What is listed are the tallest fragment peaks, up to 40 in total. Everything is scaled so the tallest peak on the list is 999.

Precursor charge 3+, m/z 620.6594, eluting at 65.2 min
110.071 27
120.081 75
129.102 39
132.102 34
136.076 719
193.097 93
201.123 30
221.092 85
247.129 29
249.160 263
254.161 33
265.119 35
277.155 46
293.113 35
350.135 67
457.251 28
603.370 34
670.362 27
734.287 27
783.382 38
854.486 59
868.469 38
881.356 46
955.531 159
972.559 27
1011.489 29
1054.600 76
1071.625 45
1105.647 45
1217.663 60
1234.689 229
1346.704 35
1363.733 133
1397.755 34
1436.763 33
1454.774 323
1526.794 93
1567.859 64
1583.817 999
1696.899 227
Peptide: YLGYEYVTAIRNLRE [0.99]
Mods: none
Elemental formula: C85H130N22O25
Monoisotopic mass: 1858.9577 Da
Mass error: -0.7 ppm
Matched intensity: 78%
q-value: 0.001
Species: Homo sapiens
Measured neutral mass: 1858.956 Da
Peak assignments:
immonium Y 136.08
int(GY-CO) 193.10
int(VT) 201.12
int(GY) 221.09
a2 249.16
int(YE-CO) 265.12
b2 277.16
int(YE) 293.11
int(GYE) 350.14
y5-NH3 670.36
y7-NH3 854.49
y8-NH3 955.53
y8 972.56
y9-NH3 1054.60
y9 1071.63
y10-NH3 1217.66
y10 1234.69
y11-NH3 1346.70
y11 1363.73
y12 1526.79
y13 1583.82
y14 1696.90

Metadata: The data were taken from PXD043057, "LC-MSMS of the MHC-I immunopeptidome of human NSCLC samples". The sample was sourced from Homo sapiens. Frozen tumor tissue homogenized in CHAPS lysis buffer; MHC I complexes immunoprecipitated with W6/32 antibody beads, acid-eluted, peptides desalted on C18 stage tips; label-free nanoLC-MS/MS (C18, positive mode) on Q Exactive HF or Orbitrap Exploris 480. Experimental condition: material: lung tumor tissue; clinical group: non-small cell lung carcinoma; extract: MHC class I immunoprecipitation (W6/32), eluted peptides. Prep note: protease digestion skipped.